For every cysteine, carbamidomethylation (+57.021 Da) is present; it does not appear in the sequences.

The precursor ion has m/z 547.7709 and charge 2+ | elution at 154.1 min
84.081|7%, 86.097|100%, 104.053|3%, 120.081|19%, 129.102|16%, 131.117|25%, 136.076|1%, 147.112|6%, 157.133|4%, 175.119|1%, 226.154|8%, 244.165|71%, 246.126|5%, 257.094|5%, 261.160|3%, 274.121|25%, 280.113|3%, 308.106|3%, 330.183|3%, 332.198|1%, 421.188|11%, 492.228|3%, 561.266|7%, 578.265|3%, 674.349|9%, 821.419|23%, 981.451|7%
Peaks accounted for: imm. K-NH3 84.08 | imm. L/I 86.10 | imm. M 104.05 | imm. F 120.08 | y_1-H2O+ 129.10 | y_1+ 147.11 | y_2-H2O+ 226.15 | y_2+ 244.17 | a_2+ 246.13 | internal FL 261.16 | b_2+ 274.12 | internal CF-CO 280.11 | internal CF 308.11 | internal FLA 332.20 | b_3+ 421.19 | internal CFLA 492.23 | y_5+ 561.27 | y_6+ 674.35 | y_7+ 821.42 | y_8+ 981.45
Leading candidate: ICFLAMDPK
Match confidence: high
Formula: C49H79N11O13S2 | Share of listed intensity explained: 89% | Bonds covered: 6 of 8 | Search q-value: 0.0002 | Protein match: DNA polymerase III subunit alpha (dnaEA, Q88MG5) | Protein positions: 83-91 | Taxon: Pseudomonas putida | Neutral mass: 1093.527 Da | Order not shown by the fragments: A5-D7

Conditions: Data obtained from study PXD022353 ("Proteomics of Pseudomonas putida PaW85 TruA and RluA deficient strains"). Source species: Pseudomonas putida KT2440. Sample conditions: strain: PaW85 (KT2440 isogenic); material: whole cells; genotype: wild type; medium: M9 glucose + casamino acids; time: mid-log phase. Cleavage enzyme: trypsin. Note that the instrument was LTQ Orbitrap XL.